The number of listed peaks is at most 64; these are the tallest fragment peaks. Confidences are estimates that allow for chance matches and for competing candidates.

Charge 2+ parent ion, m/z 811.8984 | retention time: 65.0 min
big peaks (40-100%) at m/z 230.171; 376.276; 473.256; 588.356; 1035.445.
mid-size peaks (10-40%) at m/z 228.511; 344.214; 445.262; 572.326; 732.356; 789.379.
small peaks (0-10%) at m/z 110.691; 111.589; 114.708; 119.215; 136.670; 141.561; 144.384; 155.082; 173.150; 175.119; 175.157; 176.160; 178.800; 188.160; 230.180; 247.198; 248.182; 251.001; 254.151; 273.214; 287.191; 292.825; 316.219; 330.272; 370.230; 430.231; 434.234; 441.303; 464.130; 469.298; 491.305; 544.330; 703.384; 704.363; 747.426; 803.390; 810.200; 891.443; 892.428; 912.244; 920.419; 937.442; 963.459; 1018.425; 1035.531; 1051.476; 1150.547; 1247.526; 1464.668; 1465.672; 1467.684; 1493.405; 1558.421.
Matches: {"(+229.16)-NEVC(+57.02)GMDPDK(+229.16)": "99%"}
PTMs: a TMT 6/10/11-plex tag on the N-terminus, carbamidomethylation on C4 and a TMT 6/10/11-plex tag on K10; Theoretical neutral mass: 1621.7846 Da; Bond coverage: 9 of 9; Species: Saccharomyces cerevisiae; Observed mass: 1621.782 Da; Order taken from the database: none
Fragment assignments: 376.276 is y1; 491.305 is y2; 588.356 is y3; 703.384 is y4; 891.443 is y6; 1051.476 is y7; 1150.547 is y8; 344.214 is b1; 473.256 is b2; 572.326 is b3; 732.356 is b4; 789.379 is b5; 920.419 is b6; 1035.445 is b7; 1247.526 is b9; 1018.425 is b7-NH3; 316.219 is a1; 445.262 is a2; 544.330 is a3; 704.363 is a4; 892.428 is a6; 803.390 is p-NH3^2+; 464.130 is int. C(+57.02)GMD; 230.171 is cleaved tag

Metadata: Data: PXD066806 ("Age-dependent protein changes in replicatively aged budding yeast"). Sample organism: Saccharomyces cerevisiae. The sample: strain: BY4743 (diploid); material: isolated nuclei. The protein sample was treated with trypsin for digestion. Recorded on Q Exactive.